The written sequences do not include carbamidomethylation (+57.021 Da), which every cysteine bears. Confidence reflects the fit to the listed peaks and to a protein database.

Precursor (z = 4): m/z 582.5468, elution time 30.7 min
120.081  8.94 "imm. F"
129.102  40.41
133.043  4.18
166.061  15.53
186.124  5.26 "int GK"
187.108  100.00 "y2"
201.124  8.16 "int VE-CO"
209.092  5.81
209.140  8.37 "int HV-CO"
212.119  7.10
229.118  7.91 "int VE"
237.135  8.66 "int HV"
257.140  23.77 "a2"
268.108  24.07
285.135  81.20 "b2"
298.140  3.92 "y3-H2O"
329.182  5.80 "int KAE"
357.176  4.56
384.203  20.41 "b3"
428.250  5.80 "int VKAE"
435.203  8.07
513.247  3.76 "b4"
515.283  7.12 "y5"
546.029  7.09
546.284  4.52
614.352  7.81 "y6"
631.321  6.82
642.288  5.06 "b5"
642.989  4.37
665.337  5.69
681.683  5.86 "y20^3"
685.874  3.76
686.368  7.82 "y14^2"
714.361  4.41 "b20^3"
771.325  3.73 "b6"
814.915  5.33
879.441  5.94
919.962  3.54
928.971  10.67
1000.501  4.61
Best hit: FHVEEEGKGKDASGNKVKAEPA
How sure: very likely, 90%
Modifications: none; Calculated mass: 2326.1553 Da; Precursor mass error: +1.2 ppm; Intensity explained: 66%; From protein: Phosphoglycerate kinase 1 (PGK1, P00558); Position in protein: 124-145; Neutral mass: 2326.158 Da

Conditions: This sample is of Homo sapiens origin. Conditions of this sample: clinical group: histologically normal; time: fetal; material: liver; extract: basic reversed-phase peptide fractionation; method: basic reversed-phase fractionation, LTQ Orbitrap Elite; fraction: 05. Note that fragmentation was by HCD.